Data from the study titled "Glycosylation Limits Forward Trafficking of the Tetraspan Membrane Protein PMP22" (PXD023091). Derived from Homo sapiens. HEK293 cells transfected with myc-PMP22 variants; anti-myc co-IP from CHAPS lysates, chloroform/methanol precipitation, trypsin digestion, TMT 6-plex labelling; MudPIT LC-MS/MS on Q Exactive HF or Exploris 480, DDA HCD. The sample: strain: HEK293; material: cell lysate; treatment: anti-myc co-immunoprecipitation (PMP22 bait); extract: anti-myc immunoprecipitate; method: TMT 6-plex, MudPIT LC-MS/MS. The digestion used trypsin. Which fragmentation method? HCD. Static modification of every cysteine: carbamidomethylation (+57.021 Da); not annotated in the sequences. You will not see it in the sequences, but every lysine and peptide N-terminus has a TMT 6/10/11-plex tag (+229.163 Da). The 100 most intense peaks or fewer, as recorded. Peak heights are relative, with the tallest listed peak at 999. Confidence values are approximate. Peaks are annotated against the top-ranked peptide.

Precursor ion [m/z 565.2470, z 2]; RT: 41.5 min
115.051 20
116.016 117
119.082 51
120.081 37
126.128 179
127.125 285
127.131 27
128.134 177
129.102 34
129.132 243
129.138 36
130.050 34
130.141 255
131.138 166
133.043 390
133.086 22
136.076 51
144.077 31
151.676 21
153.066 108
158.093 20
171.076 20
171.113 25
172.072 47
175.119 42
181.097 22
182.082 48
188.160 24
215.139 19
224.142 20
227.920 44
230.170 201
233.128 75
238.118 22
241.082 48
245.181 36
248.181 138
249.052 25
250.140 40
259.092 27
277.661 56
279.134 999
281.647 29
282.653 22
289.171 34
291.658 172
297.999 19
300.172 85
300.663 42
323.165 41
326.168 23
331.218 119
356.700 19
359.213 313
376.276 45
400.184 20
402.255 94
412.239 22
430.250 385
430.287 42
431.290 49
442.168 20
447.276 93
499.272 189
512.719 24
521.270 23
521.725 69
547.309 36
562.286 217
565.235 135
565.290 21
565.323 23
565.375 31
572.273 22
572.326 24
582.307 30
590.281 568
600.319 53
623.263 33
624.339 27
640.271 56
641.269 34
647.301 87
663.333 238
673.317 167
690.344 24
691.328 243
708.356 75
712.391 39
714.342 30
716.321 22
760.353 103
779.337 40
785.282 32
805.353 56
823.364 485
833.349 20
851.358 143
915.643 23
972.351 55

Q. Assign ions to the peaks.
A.
- y1, 182.08
- y2, 279.13
- b1, 359.21
- b2, 430.25
- b3, 590.28
- b4, 691.33
- b5, 851.36
- b2-H2O, 412.24
- b3-H2O, 572.27
- b4-H2O, 673.32
- b5-H2O, 833.35
- a1, 331.22
- a2, 402.26
- a3, 562.29
- a4, 663.33
- a5, 823.36
- imm(C(cam)), 133.04
- imm(Y), 136.08
- cleaved tag, 230.17
- tag reporter, 126.13
- tag reporter, 127.13
- tag reporter, 127.13
- tag reporter, 128.13
- tag reporter, 129.13
- tag reporter, 129.14
- tag reporter, 130.14
- tag reporter, 131.14

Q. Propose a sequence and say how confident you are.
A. EACTCPY
Certainty: confident, 98%
Other contenders: none in contention

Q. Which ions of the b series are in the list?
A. b1, b2, b3, b4 and b5.

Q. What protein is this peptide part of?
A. Transcription factor Sp1 (SP1, P08047), residues 602 to 608.

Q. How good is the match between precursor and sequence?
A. The m/z should be 565.2464 in theory, so the error is +1.0 ppm.

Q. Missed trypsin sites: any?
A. None were missed.